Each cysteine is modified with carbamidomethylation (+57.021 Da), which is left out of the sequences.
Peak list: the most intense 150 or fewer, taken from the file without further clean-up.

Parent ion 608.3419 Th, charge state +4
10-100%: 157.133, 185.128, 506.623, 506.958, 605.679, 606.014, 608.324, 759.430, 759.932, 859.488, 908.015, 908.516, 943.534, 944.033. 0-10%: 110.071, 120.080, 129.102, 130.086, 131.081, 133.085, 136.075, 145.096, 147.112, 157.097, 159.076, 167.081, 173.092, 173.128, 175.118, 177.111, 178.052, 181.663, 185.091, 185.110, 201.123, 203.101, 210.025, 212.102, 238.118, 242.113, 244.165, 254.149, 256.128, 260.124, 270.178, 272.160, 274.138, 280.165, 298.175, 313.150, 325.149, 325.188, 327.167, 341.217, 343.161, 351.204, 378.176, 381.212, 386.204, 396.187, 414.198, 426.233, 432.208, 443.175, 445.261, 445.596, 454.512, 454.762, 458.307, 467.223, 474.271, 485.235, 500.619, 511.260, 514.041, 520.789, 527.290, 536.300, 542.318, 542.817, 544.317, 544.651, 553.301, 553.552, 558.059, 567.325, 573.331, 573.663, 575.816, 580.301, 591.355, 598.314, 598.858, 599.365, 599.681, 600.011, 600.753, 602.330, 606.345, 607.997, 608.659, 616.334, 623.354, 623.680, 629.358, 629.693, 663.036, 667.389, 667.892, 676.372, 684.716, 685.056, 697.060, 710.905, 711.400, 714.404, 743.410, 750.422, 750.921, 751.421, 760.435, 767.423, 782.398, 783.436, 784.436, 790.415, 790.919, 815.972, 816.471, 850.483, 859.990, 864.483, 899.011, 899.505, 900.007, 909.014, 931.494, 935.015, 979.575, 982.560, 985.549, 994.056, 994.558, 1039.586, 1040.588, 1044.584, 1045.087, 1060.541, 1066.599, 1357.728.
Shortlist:
1. IASATTAPSIPSHLSPGLRDVALR, near certain
Calculated monoisotopic mass: 2429.3391 Da
Precursor mass error: -0.2 ppm
Share of listed intensity explained: 84%
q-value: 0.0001
Neutral mass: 2429.338 Da
Fragment matches: 110.071 immonium H, 131.081 internal AS-CO, 145.096 internal AT-CO, 157.097 internal PS-CO, 157.133 a2, 159.076 internal AS, 167.081 internal PS-H2O, 173.092 internal AT, 173.128 internal SI-CO, 175.118 y1, 185.091 internal PS, 185.128 b2, 201.123 internal SI, 203.101 internal TT, 238.118 internal APS-H2O, 242.113 internal SPG, 244.165 a3, 254.149 b3-H2O, 256.128 internal APS, 260.124 internal SAT, 272.160 b3, 274.138 internal ATT, 280.165 internal PSI-H2O, 298.175 internal PSI, 325.188 b4-H2O, 426.233 b5-H2O, 445.261 y12+++, 445.596 y12+++ isotope, 458.307 y4, 474.271 y13+++, 506.623 y14+++, 506.958 y14+++ isotope, 542.318 y10++, 542.817 y10++ isotope, 544.317 y15+++, 544.651 y15+++ isotope, 573.331 y5, 598.314 b7-H2O, 598.858 y11++, 605.679 y17+++, 606.014 y17+++ isotope, 606.345 y17+++ 2nd isotope, 616.334 b7, 629.358 y18+++, 629.693 y18+++ isotope, 663.036 y19+++, 667.389 y12++, 667.892 y12++ isotope, 710.905 y13++, 750.422 y14-H2O++, 750.921 y14-NH3++, 751.421 y14-NH3++ isotope, 759.430 y14++, 759.932 y14++ isotope, 760.435 y14++ 2nd isotope, 782.398 b9-H2O, 815.972 y15++, 816.471 y15++ isotope, 850.483 y16-H2O++, 859.488 y16++, 859.990 y16++ isotope, 899.011 y17-H2O++, 899.505 y17-NH3++, 900.007 y17-NH3++ isotope, 908.015 y17++, 908.516 y17++ isotope, 909.014 y17++ 2nd isotope, 935.015 y18-NH3++, 943.534 y18++, 944.033 y18++ isotope, 979.575 y9-NH3, 985.549 y19-NH3++, 994.056 y19++, 994.558 y19++ isotope, 1044.584 y20++, 1045.087 y20++ isotope, 1066.599 y10-NH3

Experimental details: Source species: Mus musculus. The sample: material: keratinocytes; genotype: Cre-inducible TurboID-MAP3K1 transgenic. Protease: trypsin. Instrument = Orbitrap Eclipse; fragmentation = HCD.